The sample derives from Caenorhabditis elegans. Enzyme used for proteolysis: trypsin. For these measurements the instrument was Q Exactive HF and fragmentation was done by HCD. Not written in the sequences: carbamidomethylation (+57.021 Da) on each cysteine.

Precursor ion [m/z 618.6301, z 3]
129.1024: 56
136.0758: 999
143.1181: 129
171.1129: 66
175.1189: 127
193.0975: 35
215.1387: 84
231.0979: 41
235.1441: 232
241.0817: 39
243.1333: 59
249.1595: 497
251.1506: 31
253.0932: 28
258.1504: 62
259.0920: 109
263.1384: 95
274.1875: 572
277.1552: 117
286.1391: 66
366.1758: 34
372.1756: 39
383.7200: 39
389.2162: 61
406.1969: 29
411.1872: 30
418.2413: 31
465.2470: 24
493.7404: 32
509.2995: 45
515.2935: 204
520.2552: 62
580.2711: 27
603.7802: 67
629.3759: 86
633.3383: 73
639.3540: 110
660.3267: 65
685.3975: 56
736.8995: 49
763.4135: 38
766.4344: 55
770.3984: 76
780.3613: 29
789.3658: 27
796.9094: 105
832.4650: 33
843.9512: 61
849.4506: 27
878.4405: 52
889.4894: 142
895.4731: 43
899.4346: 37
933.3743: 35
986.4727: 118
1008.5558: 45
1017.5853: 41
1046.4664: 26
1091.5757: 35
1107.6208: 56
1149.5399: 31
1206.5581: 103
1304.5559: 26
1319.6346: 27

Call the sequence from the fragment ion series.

Precursor at m/z 618.6301 and 3+, hence neutral mass 1852.868 Da.

Starting from water plus a proton (19.018), the y series reads from the C-terminus:
y1 175.1189: +156.1011 = R
y2 274.1875: +99.0686 = V
y3 389.2162: +115.0287 = D
y4 520.2552: +131.0390 = M
y5 633.3383: +113.0831 = L/I
y6 770.3984: +137.0601 = H
y7 899.4346: +129.0362 = E
y8 986.4727: +87.0381 = S
y9 1149.5399: +163.0672 = Y
y10 1206.5581: +57.0182 = G
y11 1319.6346: +113.0765 = L/I
MH+ - last y ion: 534.24 = an open gap

b series from the N-terminal end, starting value H+ (1.007):
b2 277.1552: +276.1479 = possibly L/I + Y
b3 406.1969: +129.0417 = E

The complement of y 1319.6346 lies 129.05 from b 406.1969: E

Sequence with mass gaps: [276.1479]EELGYSEHLMDVR. Mass does not tell L from I, so L stands for either.

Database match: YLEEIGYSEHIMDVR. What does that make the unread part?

Gap 276.1479 -> YL (276.147)
Total: 1852.867 Da calculated, 1852.868 Da from the precursor.

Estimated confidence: 0.99
What each peak is: 136.0758 = Y immonium, 274.1875 = y2, 249.1595 = a2, 143.1181 = int(IG-CO), 175.1189 = y1, 986.4727 = y8, 277.1552 = b2, 259.0920 = int(EE), 1206.5581 = y10, 215.1387 = int(LE-CO), 770.3984 = y6, 633.3383 = y5, 603.7802 = y10++, 171.1129 = int(IG), 660.3267 = y11++, 520.2552 = y4, 389.2162 = y3, 243.1333 = int(LE), 231.0979 = int(EE-CO), 241.0817 = int(EE-H2O), 372.1756 = int(LEE), 899.4346 = y7, 493.7404 = y8++, 251.1506 = int(HI), 1149.5399 = y9, 406.1969 = b3, 780.3613 = y13-H2O++, 789.3658 = y13++, 1319.6346 = y11